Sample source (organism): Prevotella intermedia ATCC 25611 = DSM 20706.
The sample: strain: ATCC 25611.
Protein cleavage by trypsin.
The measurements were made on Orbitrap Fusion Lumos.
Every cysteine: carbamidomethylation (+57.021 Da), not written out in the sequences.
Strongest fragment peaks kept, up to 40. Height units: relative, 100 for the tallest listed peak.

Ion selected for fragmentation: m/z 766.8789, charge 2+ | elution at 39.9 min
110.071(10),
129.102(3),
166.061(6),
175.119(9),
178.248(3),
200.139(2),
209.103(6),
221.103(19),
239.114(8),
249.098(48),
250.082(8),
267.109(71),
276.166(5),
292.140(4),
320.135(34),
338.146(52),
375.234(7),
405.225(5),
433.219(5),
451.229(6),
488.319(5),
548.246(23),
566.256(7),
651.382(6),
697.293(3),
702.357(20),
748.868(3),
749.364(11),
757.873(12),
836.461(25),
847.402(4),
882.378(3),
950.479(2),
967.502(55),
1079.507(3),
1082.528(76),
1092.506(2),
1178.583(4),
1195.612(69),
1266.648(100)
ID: EHALDMANYLVTR (0.99)
Modifications: none
Calculated mass: 1531.7453 Da
Cleavages seen: 11 of 12
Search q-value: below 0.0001
Neutral mass: 1531.743 Da
Order taken from the database: A7-N8
Marked peaks:
  110.071 Imm-H
  175.119 y1
  209.103 internal-HA
  239.114 a2
  249.098 b2-H2O
  267.109 b2
  276.166 y2
  320.135 b3-H2O
  338.146 b3
  375.234 y3
  433.219 b4-H2O
  451.229 b4
  488.319 y4
  548.246 b5-H2O
  566.256 b5
  651.382 y5
  697.293 b6
  702.357 y12++
  757.873 prec-H2O++
  836.461 y7
  882.378 b8
  950.479 y8-NH3
  967.502 y8
  1082.528 y9
  1178.583 y10-NH3
  1195.612 y10
  1266.648 y11